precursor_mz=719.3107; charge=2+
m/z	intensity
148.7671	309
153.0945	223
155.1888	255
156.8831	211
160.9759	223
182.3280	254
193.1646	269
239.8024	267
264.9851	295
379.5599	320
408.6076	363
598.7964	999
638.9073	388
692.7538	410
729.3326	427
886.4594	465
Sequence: M(ox)EAM(ox)GEWNPNVK
Match confidence: toss-up, 60%
Measured neutral mass: 1436.607 Da
Ion assignments: 886.4594 is y7

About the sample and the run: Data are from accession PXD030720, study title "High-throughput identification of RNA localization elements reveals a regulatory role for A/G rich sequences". The specimen is from Mus musculus. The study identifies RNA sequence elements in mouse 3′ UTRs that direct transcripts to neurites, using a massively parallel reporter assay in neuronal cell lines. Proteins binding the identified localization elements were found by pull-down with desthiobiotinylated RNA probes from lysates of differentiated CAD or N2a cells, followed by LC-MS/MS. Sample conditions: material: RNA pull-down eluate from differentiated neuronal cell lysate; extract: desthiobiotinylated RNA affinity purification. Digestion protease: trypsin. The peptides were measured on Q Exactive HF. Processing: isotope clusters collapsed and converted to charge 1; other peaks left as measured.